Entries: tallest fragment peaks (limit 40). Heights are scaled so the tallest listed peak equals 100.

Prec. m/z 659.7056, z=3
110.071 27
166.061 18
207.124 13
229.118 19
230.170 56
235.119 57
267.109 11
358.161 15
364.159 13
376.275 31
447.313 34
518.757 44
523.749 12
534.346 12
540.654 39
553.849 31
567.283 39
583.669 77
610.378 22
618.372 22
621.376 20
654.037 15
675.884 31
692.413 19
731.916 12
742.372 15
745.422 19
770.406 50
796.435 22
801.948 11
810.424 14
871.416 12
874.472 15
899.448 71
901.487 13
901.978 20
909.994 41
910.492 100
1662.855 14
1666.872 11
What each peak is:
mz,ion
376.275,y1 +K[TMT6plex]
447.313,y2 +A
534.346,y3 +S
621.376,y4 +S
692.413,y5 +A
553.849,y7++ +GK[TMT6plex]
618.372,y8++ +E
675.884,y9++ +D
540.654,y11+++ +LR
583.669,y12+++ +E
229.118,b2 +LD
358.161,b3 +E
742.372,b6 +LRD
871.416,b7 +E
745.422,y10-NH3++
230.170,whole tag
Rank 1: LDELRDEGK[TMT6plex]ASSAK[TMT6plex]
P(correct): 0.99
Modified residues: a TMT 6/10/11-plex tag on K9 and a TMT 6/10/11-plex tag on K14; Molecular formula: C78[13C]8H147N21[15N]2O29; Calculated monoisotopic mass: 1976.0944 Da; Precursor mass error: +0.3 ppm; Intensity explained: 40%; Bonds covered: 10 of 13; From protein: Albumin (ALB, P02768); Protein positions: 206-219; Protein's organism: Homo sapiens; Observed mass: 1976.095 Da; Residues whose order the peaks leave open: L1-D2, L4-R5, G8-K9

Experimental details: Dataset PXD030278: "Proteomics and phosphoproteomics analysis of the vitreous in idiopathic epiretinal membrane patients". Source organism: Homo sapiens. Vitreous lysed with protease and phosphatase inhibitors, acetone-precipitated, trypsin-digested, TMT-labelled, high-pH RP fractionated into 9 fractions, IMAC phosphopeptide enrichment; nanoLC-MS/MS on Orbitrap Exploris 480 with FAIMS, DDA HCD. Sample details: material: vitreous humor. The protein sample was treated with trypsin for digestion. Instrument: Orbitrap Exploris 480; fragmentation: HCD.